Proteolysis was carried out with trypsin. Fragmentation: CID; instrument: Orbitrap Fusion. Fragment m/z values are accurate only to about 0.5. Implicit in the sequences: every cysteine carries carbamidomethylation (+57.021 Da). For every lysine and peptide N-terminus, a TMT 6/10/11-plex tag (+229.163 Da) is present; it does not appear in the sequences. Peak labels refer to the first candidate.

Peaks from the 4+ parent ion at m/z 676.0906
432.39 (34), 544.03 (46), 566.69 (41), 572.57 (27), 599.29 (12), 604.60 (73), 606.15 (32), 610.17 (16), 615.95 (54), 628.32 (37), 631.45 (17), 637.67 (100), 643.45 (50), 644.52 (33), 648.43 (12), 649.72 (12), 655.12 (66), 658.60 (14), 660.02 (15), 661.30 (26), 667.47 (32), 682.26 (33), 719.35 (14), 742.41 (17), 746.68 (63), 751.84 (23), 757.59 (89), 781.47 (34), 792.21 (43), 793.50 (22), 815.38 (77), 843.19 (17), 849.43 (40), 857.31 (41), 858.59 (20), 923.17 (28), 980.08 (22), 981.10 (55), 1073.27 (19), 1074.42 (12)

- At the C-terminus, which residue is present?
  Residue: arginine (R).

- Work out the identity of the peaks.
  y3 = 432.39, y5 = 661.30, y6 = 792.21, y9^2+ = 682.26, y10^2+ = 746.68, y11^2+ = 815.38, y13^2+ = 923.17, y13^3+ = 615.95, b3 = 572.57, b4 = 643.45, b5 = 742.41, b6 = 857.31, b9^2+ = 606.15, b11^2+ = 849.43, b11^3+ = 566.69, b12^3+ = 604.60, b13^3+ = 637.67, b15^3+ = 719.35, b16^3+ = 757.59, b18^3+ = 843.19

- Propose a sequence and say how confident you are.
  EVNAVDSEHEKNVMNDAWR (near certain, 99%)

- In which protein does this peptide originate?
  Insulin-degrading enzyme (IDE, P14735), residues 182 to 200.

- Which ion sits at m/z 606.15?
  m/z 606.15 is b9^2+: the first 9 residues (EVNAVDSEH), charge 2+.